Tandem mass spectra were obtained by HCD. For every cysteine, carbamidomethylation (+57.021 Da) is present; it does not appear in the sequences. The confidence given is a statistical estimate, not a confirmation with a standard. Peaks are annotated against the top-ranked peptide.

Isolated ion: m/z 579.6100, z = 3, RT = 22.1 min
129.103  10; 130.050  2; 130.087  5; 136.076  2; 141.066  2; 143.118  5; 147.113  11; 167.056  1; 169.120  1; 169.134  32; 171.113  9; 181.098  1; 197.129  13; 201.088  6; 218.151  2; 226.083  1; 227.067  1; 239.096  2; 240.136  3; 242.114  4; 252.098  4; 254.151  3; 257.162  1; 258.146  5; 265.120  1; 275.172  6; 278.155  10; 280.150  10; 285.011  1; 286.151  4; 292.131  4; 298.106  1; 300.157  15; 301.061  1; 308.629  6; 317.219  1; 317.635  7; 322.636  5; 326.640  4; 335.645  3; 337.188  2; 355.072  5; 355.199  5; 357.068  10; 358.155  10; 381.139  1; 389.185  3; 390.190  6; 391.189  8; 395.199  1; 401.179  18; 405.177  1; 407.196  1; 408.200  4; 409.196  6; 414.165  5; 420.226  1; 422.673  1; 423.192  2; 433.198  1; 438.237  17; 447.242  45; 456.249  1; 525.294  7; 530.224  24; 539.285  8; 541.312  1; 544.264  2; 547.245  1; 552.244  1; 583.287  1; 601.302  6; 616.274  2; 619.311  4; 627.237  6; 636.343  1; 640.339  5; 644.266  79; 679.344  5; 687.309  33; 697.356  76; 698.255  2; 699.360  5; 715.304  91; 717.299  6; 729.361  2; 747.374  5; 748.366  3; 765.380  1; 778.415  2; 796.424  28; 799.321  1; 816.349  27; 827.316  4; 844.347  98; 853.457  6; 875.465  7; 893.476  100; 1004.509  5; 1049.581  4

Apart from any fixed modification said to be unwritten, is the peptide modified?
Modifications to report: none.

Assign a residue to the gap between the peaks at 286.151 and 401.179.
Here the gap is 115.028, a match for aspartate (D) with its residue mass of 115.027.

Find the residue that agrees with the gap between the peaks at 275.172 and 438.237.
Gap 163.065: tyrosine (Y), residue mass 163.063.

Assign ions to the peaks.
y8 (893.476); b7 (844.347); b6 (715.304); b5 (644.266); y6 (697.356); y8^2 (447.242); a6 (687.309); int. PV-28 (169.134); y7 (796.424); a7 (816.349); b4 (530.224); b3 (401.179); y3 (438.237); int. PV (197.129); y1 (147.113); b6^2 (358.155); y1-18 (129.103); y4 (539.285); y8-18 (875.465); int. AE (201.088); y2 (275.172); b5-17 (627.237); y5 (640.339); y6-18 (679.344); y1-17 (130.087); y2-17 (258.146); b7-17^2 (414.165); int. PVGT (355.199); b5^2 (322.636); y9-18 (1004.509); int. YQ (292.131); int. PVGTTY (619.311); b2 (286.151); b7-17 (827.316); int. PVG (254.151); Imm-Y (136.076); int. GTTY (423.192); a5 (616.274); y7-18 (778.415); y2-18 (257.162); y3-18 (420.226); int. TY (265.120); int. PVGTT (456.249); b7^2 (422.673)

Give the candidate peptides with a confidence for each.
1) REDENAEPVGTTYQK 99%

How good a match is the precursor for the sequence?
Theoretical m/z = 579.6077, thus error = +3.9 ppm.

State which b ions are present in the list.
b2, b3, b4, b5, b6 and b7.